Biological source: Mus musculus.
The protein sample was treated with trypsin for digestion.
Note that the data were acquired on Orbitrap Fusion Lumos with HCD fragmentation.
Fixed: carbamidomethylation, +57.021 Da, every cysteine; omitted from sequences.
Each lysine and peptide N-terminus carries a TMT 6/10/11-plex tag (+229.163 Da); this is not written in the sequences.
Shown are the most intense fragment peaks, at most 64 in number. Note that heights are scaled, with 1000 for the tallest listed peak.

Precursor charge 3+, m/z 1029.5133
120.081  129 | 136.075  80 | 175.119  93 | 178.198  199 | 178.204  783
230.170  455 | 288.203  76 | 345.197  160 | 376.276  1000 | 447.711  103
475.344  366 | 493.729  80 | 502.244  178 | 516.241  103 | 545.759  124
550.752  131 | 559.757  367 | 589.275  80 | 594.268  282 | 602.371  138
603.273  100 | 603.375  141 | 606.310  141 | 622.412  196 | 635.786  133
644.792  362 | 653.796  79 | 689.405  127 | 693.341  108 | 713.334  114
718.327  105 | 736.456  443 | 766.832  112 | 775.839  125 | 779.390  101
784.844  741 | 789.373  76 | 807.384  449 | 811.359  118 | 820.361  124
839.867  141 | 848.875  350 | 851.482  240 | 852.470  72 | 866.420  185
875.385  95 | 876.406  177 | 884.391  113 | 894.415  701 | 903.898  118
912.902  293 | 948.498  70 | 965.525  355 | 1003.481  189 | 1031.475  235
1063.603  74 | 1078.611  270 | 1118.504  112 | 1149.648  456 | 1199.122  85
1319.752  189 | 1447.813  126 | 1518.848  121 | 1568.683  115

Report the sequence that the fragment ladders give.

The precursor m/z of 1029.5133 at charge 3+ translates to a neutral mass of 3085.518 Da.

y ions read from the C-terminal end; the starting point is water plus a proton (19.018):
y1 376.276: +357.258 = K(+229.16)
y2 475.344: +99.068 = V
y3 622.412: +147.068 = F
y4 736.456: +114.044 = N
y5 851.482: +115.026 = D
y6 965.525: +114.043 = N
y7 1078.611: +113.086 = L/I
y8 1149.648: +71.037 = A
y10 1319.752: +170.104 = a gap, perhaps A + V, or G + L/I
y ion 1447.813: +128.061 = a gap, perhaps Q, or A + G
y ion 1518.848: +71.035 = A
From the last y ion to the intact peptide (MH+): 1567.68 = an unassigned stretch

b ions in order from the N-terminus, measured from a proton (1.007):
b1 345.197: +344.190 = D with the terminal +229.16
b3 606.310: +261.113 = a gap, perhaps F + N
b4 693.341: +87.031 = S
b5 807.384: +114.043 = N
b6 894.415: +87.031 = S
b7 1031.475: +137.060 = H
b8 1118.504: +87.029 = S
b ion 1568.683: +450.179 = an unassigned stretch

That gives D<gap 261.113>SNSHS<gap 450.179>A<gap 128.061><gap 170.104>ALNDNFVK; these steps do not settle the rest. Mass does not tell L from I, so L stands for either.

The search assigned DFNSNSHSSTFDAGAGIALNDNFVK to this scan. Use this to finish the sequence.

261.113 Da is FN, whose residues add up to 261.111.
450.179 Da is STFD, whose residues add up to 450.175.
128.061 Da is GA, whose residues add up to 128.059.
170.104 Da is GI, whose residues add up to 170.106.
Whole peptide: calculated 3085.515 Da, measured 3085.518.

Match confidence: confident, 99%
Annotation: immonium F at 120.081; cleaved tag at 230.170; b1 at 345.197; y1 at 376.276; y2 at 475.344; b7 2+ at 516.241; b8-H2O 2+ at 550.752; b8 2+ at 559.757; b9-H2O 2+ at 594.268; b9 2+ at 603.273; b3 at 606.310; y3 at 622.412; b10-H2O 2+ at 644.792; b10 2+ at 653.796; b4 at 693.341; b11-H2O 2+ at 718.327; y4 at 736.456; b12-H2O 2+ at 775.839; a5 at 779.390; b12 2+ at 784.844; b5-H2O at 789.373; b5 at 807.384; b13-H2O 2+ at 811.359; b13 2+ at 820.361; b14-H2O 2+ at 839.867; b14 2+ at 848.875; y5 at 851.482; a6 at 866.420; b15-H2O 2+ at 875.385; b6-H2O at 876.406; b15 2+ at 884.391; b6 at 894.415; b16-H2O 2+ at 903.898; b16 2+ at 912.902; y6-NH3 at 948.498; y6 at 965.525; a7 at 1003.481; b7 at 1031.475; y7 at 1078.611; b8 at 1118.504; y8 at 1149.648; y10 at 1319.752; y12 at 1447.813; y13 at 1518.848; b12 at 1568.683